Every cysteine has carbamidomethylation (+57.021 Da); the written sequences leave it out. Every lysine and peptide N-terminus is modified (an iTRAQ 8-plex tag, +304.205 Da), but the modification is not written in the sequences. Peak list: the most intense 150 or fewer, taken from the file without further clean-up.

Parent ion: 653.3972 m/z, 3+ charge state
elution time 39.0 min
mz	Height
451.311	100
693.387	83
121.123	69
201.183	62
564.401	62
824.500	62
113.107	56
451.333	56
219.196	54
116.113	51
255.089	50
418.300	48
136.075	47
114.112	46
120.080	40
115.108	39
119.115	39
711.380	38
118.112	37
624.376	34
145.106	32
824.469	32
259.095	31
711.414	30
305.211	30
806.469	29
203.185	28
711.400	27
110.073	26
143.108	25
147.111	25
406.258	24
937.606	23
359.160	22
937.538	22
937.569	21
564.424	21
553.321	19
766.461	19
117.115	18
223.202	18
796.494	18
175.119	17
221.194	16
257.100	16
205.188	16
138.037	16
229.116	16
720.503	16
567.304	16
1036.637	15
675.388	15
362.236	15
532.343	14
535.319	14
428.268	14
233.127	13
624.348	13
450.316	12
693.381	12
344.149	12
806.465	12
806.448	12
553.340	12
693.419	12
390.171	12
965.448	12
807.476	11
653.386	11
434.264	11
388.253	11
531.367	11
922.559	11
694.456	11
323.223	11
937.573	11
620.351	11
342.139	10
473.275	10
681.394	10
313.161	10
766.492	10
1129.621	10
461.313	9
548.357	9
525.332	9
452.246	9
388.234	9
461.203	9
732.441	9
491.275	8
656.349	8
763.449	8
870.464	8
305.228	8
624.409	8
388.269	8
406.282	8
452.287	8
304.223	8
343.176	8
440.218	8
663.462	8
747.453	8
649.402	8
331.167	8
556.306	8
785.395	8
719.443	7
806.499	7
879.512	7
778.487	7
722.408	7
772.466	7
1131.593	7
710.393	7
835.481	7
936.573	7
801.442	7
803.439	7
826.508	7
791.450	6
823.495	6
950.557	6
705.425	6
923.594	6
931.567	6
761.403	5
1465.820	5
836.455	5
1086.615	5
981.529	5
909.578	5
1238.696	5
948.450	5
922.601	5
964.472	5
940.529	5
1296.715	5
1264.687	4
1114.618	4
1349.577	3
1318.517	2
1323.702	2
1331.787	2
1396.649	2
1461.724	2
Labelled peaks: 451.311 -> y(1) +K; 564.401 -> y(2) +I; 663.462 -> y(3) +V; 720.503 -> y(4) +G; 922.559 -> y(6) +SN[+0.9840]; 624.409 -> y(9)^2 +LIV; 406.258 -> b(1) +T; 553.321 -> b(2) +F; 624.376 -> b(3) +A; 711.400 -> b(4) +S; 824.469 -> b(5) +L; 937.569 -> b(6) +I; 1036.637 -> b(7) +V; 1238.696 -> b(9) +SN[+0.9840]; 535.319 -> b(2)-H2O; 693.387 -> b(4)-H2O; 806.469 -> b(5)-H2O; 525.332 -> a(2); 796.494 -> a(5); 909.578 -> a(6); 359.160 -> internal-VSN[+0.9840]G; 305.211 -> cleaved tag; 113.107 -> tag reporter; 114.112 -> tag reporter; 115.108 -> tag reporter; 116.113 -> tag reporter; 117.115 -> tag reporter; 118.112 -> tag reporter; 119.115 -> tag reporter; 121.123 -> tag reporter; 807.476 -> b(5)-H2O 13C
Leading candidate: TFASLIVSN[+0.9840]GVIK [probable, 95%]
Molecular formula: C76[13C]14H152N20[15N]2O25; Theoretical neutral mass: 1957.1709 Da; Matched intensity: 38%; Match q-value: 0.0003

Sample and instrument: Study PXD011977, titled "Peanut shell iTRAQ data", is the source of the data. The sample under study is from Arachis hypogaea. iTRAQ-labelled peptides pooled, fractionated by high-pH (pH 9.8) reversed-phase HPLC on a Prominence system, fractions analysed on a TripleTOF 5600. Sample conditions: run type: fraction series; material: shell; extract: high-pH reversed-phase peptide fraction; itraq channels: mixed treatment conditions. The enzyme used for digestion was trypsin. Instrument = TripleTOF 5600.